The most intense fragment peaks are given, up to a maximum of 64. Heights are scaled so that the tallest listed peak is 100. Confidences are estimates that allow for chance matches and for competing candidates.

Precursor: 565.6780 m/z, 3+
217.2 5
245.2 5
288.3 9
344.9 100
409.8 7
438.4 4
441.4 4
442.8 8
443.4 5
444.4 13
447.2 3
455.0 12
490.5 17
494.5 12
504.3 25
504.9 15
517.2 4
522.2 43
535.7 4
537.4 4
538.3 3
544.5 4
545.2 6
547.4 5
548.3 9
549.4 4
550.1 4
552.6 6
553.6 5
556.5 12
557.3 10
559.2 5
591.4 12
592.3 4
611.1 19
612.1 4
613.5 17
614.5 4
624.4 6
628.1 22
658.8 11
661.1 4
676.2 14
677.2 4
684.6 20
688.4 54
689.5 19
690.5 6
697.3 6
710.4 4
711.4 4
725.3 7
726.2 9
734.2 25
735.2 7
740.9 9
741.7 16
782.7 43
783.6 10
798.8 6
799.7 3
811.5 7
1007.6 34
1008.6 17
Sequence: VDILEKLPVPFGLVR [high]
Modified residues: none
Bonds covered: 10 of 14
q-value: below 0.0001
Measured neutral mass: 1694.012 Da
Order not shown by the fragments: E5-L7, G12-L13, V14-R15
Marked peaks:
217.2 5 ?
245.2 5 ?
288.3 9 ?
344.9 100 y6^2
409.8 7 ?
438.4 4 ?
441.4 4 b4
442.8 8 y8^2
443.4 5 ?
444.4 13 y4
447.2 3 ?
455.0 12 b8^2
490.5 17 ?
494.5 12 y13^3
504.3 25 b9^2
504.9 15 ?
517.2 4 ?
522.2 43 ?
535.7 4 ?
537.4 4 ?
538.3 3 ?
544.5 4 ?
545.2 6 ?
547.4 5 ?
548.3 9 ?
549.4 4 ?
550.1 4 ?
552.6 6 ?
553.6 5 ?
556.5 12 ?
557.3 10 ?
559.2 5 ?
591.4 12 y5
592.3 4 y5+i
611.1 19 ?
612.1 4 ?
613.5 17 ?
614.5 4 ?
624.4 6 ?
628.1 22 y11^2
658.8 11 ?
661.1 4 ?
676.2 14 ?
677.2 4 ?
684.6 20 y12^2
688.4 54 y6
689.5 19 y6+i
690.5 6 ?
697.3 6 ?
710.4 4 ?
711.4 4 b13^2
725.3 7 ?
726.2 9 ?
734.2 25 ?
735.2 7 ?
740.9 9 y13^2
741.7 16 ?
782.7 43 ?
783.6 10 ?
798.8 6 y14^2
799.7 3 ?
811.5 7 b7
1007.6 34 b9
1008.6 17 b9+i

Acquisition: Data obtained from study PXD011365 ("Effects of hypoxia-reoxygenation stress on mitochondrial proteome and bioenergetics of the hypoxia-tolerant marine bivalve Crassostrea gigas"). The analysed material came from Magallana gigas. Conditions of this sample: material: gill mitochondria; extract: phosphoprotein-enriched mitochondrial proteins. Digest: trypsin. MS2 resolution: low (0.5 m/z tolerance).